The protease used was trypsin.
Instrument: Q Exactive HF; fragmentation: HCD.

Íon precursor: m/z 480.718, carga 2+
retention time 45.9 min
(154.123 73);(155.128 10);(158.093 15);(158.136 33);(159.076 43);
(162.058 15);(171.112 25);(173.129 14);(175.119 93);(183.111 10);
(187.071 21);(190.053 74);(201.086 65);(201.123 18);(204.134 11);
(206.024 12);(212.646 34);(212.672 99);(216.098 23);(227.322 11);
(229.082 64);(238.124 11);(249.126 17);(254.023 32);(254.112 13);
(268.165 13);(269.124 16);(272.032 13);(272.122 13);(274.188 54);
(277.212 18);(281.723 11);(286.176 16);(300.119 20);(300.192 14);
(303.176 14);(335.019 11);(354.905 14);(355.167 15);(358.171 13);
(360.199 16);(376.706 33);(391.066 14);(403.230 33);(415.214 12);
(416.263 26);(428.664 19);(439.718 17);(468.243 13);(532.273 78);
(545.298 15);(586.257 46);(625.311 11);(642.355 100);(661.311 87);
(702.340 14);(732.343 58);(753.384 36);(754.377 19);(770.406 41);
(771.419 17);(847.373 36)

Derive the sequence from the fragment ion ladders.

Precursor record: m/z 480.718 | charge 2+ | neutral mass 959.421 Da.

We read the y series from the C-terminus, starting from water plus a proton (19.018):
y1 175.119: +156.101 = R
y2 274.188: +99.069 = V
y3 403.230: +129.042 = E
y4 532.273: +129.043 = E
y5 661.311: +129.038 = E
y6 732.343: +71.032 = A
y7 847.373: +115.030 = D
Whole peptide (MH+) minus the last y ion: 113.06 = A with the terminal +42.01

The b series is read from the N-terminus and starts from a proton (1.007):
b2 229.082: +228.075 = possibly M + P, or N + N
b3 300.119: +71.037 = A

(ac)-ADAEEEVR, calculated mass 959.420 Da, is the peptide that was matched.

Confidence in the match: very high
Marked peaks: 175.119 = y1, 274.188 = y2, 403.230 = y3, 532.273 = y4, 661.311 = y5, 732.343 = y6, 847.373 = y7, 229.082 = b2, 300.119 = b3, 158.093 = y1-NH3, 358.171 = y6-NH3^2+, 201.086 = a2, 272.122 = a3